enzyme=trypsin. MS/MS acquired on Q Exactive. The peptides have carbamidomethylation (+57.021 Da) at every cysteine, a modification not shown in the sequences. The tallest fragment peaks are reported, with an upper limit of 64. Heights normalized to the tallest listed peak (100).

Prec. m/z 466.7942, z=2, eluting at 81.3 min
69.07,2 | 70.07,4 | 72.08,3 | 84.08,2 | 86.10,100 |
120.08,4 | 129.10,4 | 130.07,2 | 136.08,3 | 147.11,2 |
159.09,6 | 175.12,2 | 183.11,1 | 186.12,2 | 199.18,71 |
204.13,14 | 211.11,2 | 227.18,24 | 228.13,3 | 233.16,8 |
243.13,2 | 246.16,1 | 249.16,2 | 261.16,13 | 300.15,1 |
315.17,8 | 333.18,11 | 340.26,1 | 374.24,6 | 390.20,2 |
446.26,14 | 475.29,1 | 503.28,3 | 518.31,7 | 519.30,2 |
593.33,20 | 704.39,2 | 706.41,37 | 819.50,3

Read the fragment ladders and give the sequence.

Neutral mass 931.574 Da (precursor m/z 466.7942, 2+).

The y series goes from the C-terminus, and its starting value is water plus a proton (19.018):
y1 147.11: +128.09 = K
y2 204.13: +57.02 = G
y3 333.18: +129.05 = E
y4 446.26: +113.08 = L/I
y5 593.33: +147.07 = F
y6 706.41: +113.08 = L/I
y7 819.50: +113.09 = L/I
Difference between MH+ and the last y ion: 113.08 = L/I

b ladder as read from the N-terminus, with a proton (1.007) as the base:
b2 227.18: +226.17 = a gap consistent with L/I + L/I
b3 340.26: +113.08 = L/I

The peptide matched here is LIIFLEGK; its mass is calculated as 931.574 Da. Caveat: nothing in these steps tells L from I.

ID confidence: near certain
Fragment matches: 86.10 [imm. L/I], 199.18 [a2], 706.41 [y6], 227.18 [b2], 593.33 [y5], 446.26 [y4], 204.13 [y2], 261.16 [internal IF], 333.18 [y3], 233.16 [internal IF-CO], 315.17 [y3-H2O], 374.24 [internal IIF], 120.08 [imm. F], 129.10 [y1-H2O], 819.50 [y7], 503.28 [internal IFLE], 243.13 [internal LE], 147.11 [y1], 390.20 [internal FLE], 186.12 [y2-H2O], 84.08 [imm. K-NH3], 300.15 [internal LEG], 340.26 [b3]